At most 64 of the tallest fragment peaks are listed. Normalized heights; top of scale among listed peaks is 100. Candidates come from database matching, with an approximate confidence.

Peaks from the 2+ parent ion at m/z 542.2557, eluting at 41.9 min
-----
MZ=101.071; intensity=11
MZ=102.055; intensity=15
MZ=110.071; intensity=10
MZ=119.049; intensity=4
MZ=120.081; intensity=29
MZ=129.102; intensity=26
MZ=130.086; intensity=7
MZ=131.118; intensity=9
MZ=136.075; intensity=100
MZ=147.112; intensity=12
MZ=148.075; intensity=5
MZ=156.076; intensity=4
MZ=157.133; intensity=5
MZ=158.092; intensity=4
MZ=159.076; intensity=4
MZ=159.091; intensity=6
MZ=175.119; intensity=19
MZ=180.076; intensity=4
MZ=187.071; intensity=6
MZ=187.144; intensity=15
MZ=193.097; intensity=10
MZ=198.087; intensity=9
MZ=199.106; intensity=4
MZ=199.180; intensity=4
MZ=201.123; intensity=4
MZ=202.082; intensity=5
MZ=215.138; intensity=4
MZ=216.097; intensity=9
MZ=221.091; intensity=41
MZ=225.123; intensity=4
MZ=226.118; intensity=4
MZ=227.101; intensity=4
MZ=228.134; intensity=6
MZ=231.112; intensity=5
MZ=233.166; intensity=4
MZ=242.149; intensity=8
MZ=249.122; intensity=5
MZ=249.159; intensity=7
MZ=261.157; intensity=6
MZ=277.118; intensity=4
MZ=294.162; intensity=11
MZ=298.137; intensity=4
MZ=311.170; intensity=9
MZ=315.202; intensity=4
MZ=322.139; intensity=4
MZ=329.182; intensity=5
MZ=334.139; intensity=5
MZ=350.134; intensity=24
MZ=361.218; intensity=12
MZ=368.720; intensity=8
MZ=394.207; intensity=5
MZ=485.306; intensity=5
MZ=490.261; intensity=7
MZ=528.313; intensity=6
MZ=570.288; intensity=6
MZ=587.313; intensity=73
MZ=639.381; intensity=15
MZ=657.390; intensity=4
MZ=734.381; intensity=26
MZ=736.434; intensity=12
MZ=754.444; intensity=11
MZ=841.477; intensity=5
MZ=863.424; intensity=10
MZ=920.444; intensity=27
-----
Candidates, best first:
1) YGEFPESVR: very likely, 90%
Elemental formula: C49H70N12O16
Share of listed intensity explained: 61%
Protein's organism: Drosophila melanogaster
Cleavage: one end was not made by the enzyme
Peak labels: 102.055: imm E, 120.081: imm F, 136.075: imm Y, 158.092: y1-17, 159.076: int(GE-28), 175.119: y1, 187.071: int(GE), 193.097: a2, 199.106: int(PE-28), 221.091: b2, 227.101: int(PE), 249.122: int(EF-28), 277.118: int(EF), 294.162: y5(2+), 322.139: a3, 334.139: int(GEF), 350.134: b3, 361.218: y3, 490.261: y4, 570.288: y5-17, 587.313: y5, 734.381: y6, 863.424: y7, 920.444: y8

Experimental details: Taxon: Drosophila melanogaster. The protease used was trypsin. These are HCD spectra acquired on Q Exactive.